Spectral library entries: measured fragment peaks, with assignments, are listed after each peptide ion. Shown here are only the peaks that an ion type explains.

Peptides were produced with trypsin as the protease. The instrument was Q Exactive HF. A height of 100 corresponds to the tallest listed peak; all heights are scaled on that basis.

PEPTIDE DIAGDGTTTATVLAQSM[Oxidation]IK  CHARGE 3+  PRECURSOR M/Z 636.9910
1. (173.091,3%) int TA
2. (201.123,100%) a2
3. (203.103,4%) int TT
4. (229.118,26%) b2
5. (260.196,3%) y2
6. (300.156,3%) b3
7. (357.178,4%) b4
8. (430.266,5%) y4-CH4SO
9. (494.268,6%) y4
10. (622.323,5%) y5
11. (629.359,14%) y6-CH4SO
12. (693.360,27%) y6
13. (806.434,23%) y7
14. (1006.550,5%) y9
Assignment confidence: firm